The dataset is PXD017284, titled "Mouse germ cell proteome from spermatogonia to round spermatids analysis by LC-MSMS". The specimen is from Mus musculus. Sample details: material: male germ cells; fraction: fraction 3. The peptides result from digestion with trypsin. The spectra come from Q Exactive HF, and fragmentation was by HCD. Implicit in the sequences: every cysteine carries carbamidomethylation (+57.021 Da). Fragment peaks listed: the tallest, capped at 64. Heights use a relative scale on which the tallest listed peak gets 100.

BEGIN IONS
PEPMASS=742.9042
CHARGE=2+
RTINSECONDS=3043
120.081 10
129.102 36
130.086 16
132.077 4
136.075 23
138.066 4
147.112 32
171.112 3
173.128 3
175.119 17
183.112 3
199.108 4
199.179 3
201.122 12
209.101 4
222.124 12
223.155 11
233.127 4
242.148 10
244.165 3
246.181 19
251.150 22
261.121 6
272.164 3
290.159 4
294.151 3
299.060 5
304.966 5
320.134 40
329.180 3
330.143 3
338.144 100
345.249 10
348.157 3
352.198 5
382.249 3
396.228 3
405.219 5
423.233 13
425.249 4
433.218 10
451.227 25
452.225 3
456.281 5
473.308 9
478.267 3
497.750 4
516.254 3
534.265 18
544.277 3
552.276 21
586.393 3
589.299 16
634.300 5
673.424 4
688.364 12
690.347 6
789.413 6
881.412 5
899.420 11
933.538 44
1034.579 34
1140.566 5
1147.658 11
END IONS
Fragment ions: 129.102 (y1-H2O); 130.086 (y1-NH3); 136.075 (imm. Y); 147.112 (y1); 171.112 (internal TP-CO); 173.128 (internal SL-CO); 183.112 (internal SL-H2O); 199.108 (internal TP); 201.122 (internal SL); 209.101 (internal AH); 223.155 (internal HL-CO); 233.127 (internal PY-CO); 242.148 (internal LQ); 246.181 (y2); 251.150 (internal HL); 261.121 (internal PY); 320.134 (b3-H2O); 329.180 (internal SLQ); 330.143 (internal PYS-H2O); 338.144 (b3); 345.249 (y3); 348.157 (internal PYS); 352.198 (internal HLT); 423.233 (a4); 433.218 (b4-H2O); 451.227 (b4); 456.281 (y4-NH3); 473.308 (y4); 497.750 (b9-H2O^2); 534.265 (b5-H2O); 552.276 (b5); 586.393 (y5); 589.299 (internal PYSLQ); 673.424 (y6); 688.364 (internal PYSLQV); 881.412 (b8-H2O); 899.420 (b8); 933.538 (y8); 1034.579 (y9); 1140.566 (b10); 1147.658 (y10)
Proposed peptide: EAHLTPYSLQVVK
Assignment confidence: 0.99
Formula: C68H109N17O20
Intensity explained: 84%
Bonds covered: 9 of 12
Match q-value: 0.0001
From protein: Replication factor C subunit 1 (Rfc1, P35601)
Organism: Mus musculus